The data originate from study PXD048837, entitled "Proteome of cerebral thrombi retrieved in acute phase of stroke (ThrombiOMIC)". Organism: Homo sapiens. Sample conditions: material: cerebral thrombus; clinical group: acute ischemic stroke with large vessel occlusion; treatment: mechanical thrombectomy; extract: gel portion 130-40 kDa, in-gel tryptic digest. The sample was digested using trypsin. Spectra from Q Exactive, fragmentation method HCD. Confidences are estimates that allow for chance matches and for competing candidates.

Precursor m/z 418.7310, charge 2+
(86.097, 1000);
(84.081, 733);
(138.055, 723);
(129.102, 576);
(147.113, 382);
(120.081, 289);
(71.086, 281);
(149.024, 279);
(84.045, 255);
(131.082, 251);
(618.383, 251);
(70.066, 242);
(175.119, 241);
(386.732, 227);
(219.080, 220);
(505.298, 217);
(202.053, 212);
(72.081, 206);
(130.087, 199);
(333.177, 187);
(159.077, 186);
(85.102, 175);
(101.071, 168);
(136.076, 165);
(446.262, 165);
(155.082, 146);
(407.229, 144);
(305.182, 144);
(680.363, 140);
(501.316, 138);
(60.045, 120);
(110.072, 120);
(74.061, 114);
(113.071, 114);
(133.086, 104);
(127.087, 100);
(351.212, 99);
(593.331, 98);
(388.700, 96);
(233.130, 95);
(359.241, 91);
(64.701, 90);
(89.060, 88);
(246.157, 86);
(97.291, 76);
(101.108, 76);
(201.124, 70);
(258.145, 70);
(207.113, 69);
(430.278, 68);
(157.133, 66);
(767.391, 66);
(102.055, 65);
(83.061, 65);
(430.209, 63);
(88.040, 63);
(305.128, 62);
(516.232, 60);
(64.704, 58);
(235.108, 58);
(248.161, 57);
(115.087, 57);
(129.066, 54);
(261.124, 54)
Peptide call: AM(+15.99)LSLGTK (prob. 99%)
PTMs: oxidation on M2
Precursor mass error: +0.1 ppm
Explained intensity: 41%
Bonds covered: 5 of 7
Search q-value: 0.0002
Measured neutral mass: 835.447 Da
Ions assigned: 60.045 immonium S, 74.061 immonium T, 84.081 immonium K-NH3, 86.097 immonium L/I, 101.108 immonium K, 129.102 y(1)-H2O, 130.087 y(1)-NH3, 147.113 y(1), 155.082 b(2)-CH4SO, 201.124 y(4)-NH3^2, 219.080 b(2), 248.161 y(2), 258.145 internal-SLG, 305.182 y(3), 386.732 p-CH4SO^2, 505.298 y(5), 618.383 y(6)